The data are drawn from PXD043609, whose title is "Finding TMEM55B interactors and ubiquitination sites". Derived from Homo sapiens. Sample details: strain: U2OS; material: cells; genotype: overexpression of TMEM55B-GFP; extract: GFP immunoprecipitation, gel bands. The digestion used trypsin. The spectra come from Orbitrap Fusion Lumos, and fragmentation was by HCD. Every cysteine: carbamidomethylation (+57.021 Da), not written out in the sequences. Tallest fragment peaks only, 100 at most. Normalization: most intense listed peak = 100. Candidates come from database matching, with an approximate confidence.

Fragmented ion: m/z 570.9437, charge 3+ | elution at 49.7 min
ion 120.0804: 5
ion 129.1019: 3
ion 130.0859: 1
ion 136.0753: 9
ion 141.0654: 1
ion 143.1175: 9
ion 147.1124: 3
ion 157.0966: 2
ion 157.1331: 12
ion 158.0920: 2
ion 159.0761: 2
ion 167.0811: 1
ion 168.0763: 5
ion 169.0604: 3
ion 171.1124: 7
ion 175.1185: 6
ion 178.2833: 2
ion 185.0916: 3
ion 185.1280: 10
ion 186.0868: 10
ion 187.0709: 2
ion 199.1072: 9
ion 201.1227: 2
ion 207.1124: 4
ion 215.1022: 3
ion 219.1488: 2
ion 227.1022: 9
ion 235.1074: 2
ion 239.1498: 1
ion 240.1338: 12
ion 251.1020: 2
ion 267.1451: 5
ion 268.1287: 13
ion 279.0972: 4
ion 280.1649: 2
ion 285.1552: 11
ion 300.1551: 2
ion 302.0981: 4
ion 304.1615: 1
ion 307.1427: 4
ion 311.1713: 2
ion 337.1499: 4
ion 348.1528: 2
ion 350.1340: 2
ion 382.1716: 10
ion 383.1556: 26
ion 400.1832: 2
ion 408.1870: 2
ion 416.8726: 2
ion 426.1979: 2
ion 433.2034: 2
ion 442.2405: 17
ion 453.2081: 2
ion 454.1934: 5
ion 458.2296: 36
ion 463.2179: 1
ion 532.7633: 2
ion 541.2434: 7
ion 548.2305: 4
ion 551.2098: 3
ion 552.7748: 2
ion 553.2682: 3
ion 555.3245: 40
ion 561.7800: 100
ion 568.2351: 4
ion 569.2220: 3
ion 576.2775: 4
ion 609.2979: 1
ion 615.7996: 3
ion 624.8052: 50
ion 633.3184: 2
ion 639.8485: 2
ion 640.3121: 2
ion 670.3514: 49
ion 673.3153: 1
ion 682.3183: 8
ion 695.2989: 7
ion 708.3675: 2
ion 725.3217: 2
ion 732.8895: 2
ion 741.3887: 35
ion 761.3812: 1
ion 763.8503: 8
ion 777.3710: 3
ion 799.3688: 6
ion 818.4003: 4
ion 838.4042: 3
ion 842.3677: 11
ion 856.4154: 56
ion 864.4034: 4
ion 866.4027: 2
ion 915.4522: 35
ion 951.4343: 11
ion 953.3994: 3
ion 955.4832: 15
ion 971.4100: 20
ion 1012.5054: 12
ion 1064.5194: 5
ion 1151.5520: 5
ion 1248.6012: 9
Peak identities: 120.08 is imm F | 129.10 is y1-H2O | 130.09 is y1-NH3 | 136.08 is imm Y | 147.11 is y1 | 157.13 is a2 | 185.13 is b2 | 307.14 is y2 | 350.13 is internal-AYD | 463.22 is b4 | 532.76 is y9^2 | 541.24 is y4 | 576.28 is y10^2 | 609.30 is internal-PSLSSH | 615.80 is y11-H2O^2 | 624.81 is y11^2 | 640.31 is y5 | 673.32 is y12-H2O^2 | 682.32 is y12^2 | 763.85 is y13^2 | 777.37 is y6 | 799.37 is y14^2 | 864.40 is y7 | 951.43 is y8 | 1064.52 is y9 | 1151.55 is y10 | 1248.60 is y11
Best match: IAYDPSLSSHVSFCK, probability 0.99
Mods: only the fixed ones
Elemental formula: C76H115N19O24S
Theoretical neutral mass: 1709.8083 Da
Precursor error: +0.6 ppm
Matched intensity: 21%
Backbone bonds with an ion: 13 of 14
From protein: Isoform 2 of Protocadherin gamma-B1 (PCDHGB1, Q9Y5G3-2)
Location: 794-808
Protein's organism: Homo sapiens
Order taken from the database: S12-F13